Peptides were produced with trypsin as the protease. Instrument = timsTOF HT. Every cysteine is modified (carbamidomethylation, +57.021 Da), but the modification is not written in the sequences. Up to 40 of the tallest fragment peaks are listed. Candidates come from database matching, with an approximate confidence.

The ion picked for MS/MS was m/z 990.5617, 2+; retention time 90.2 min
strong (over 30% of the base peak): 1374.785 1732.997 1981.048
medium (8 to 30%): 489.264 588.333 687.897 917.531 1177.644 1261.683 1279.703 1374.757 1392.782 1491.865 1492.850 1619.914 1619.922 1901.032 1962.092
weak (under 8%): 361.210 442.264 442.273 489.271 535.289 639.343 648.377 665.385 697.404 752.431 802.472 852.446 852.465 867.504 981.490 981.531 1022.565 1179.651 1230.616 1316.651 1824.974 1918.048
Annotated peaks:
361.21,y3+
489.26,y4+
588.33,y5+
802.47,y7+
852.47,b9+
1022.57,b11+
1279.70,b14+
1392.78,b15+
1491.87,b16+
1619.91,b17+
1733.00,b18+
1261.68,b14-H2O+
1374.79,b15-H2O+
442.26,int TIVQ
Likeliest peptide: LPAQSAGNLVAGVTIVQLTQ
Reliability: 90%
PTMs: none
Theoretical neutral mass: 1979.1051 Da
Precursor error: +1.9 ppm
Share of listed intensity explained: 37%
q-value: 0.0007
Source protein: Virion protein (A0A6M4B7P5)
Cleavage: one end was not made by the enzyme